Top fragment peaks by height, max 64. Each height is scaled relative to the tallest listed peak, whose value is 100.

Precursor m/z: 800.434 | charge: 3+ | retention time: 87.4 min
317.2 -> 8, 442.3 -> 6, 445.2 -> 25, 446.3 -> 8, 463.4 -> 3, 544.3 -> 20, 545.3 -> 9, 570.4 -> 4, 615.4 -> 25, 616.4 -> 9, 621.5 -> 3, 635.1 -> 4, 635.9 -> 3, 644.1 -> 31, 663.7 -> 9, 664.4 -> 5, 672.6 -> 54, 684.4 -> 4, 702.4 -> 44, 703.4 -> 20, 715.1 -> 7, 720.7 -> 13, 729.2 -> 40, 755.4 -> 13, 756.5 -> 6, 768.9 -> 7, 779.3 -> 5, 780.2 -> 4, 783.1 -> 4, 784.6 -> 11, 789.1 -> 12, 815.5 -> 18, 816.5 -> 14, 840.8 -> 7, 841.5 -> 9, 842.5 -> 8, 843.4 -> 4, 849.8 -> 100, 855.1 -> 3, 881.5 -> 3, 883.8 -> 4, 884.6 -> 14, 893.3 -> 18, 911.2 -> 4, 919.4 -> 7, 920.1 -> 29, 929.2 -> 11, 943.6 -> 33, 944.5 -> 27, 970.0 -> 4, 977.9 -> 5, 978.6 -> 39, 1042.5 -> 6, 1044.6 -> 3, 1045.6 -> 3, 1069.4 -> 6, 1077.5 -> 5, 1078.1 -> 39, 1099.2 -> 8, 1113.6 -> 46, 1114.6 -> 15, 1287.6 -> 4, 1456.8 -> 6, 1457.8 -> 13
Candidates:
1. [TMT6plex]-IVQNASSDNQGIQLSAVQAAR [almost certain]
Formula: C97[13C]4H172N31[15N]O35 | Calculated mass: 2398.2767 Da | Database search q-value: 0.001 | Organism: Homo sapiens | Termini: one end was not made by the enzyme | Residues whose order the peaks leave open: I1-V2, N4-A5, S6-D8, A20-R21
Peak labels:
- 849.8: b14++
- 672.6: b11++
- 1113.6: y11+
- 702.4: y7+
- 729.2: b12++
- 943.6: y9+
- 644.1: b10++
- 615.4: y6+
- 445.2: y4+
- 544.3: y5+
- 703.4: y7+ M+1
- 815.5: y8+
- 893.3: b15++
- 1114.6: y11+ M+1
- 755.4: b5+
- 545.3: y5+ M+1
- 616.4: y6+ M+1
- 446.3: y4+ M+1
- 317.2: y3+
- 1456.8: b12+
- 756.5: b5+ M+1
- 442.3: b2+
- 977.9: b17++
- 1077.5: b19++
- 570.4: b3+
- 621.5: y12++
- 1044.6: b8+

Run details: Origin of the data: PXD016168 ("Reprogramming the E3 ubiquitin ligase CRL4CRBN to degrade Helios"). The analysed material came from Homo sapiens. Sample details: run type: fraction series; strain: Jurkat; material: cells; health: T-cell acute lymphoblastic leukemia cell line; time: 4 hours; tmt channels: vehicle (DMSO) x3, ALV1 1 µM, ALV2 1 µM; fraction: 3. Enzymatic digestion was performed using trypsin. The peptide ions were fragmented by CID; the mass spectrometer was Orbitrap Fusion Lumos. Fragment masses are of low resolution, good to about 0.5 m/z.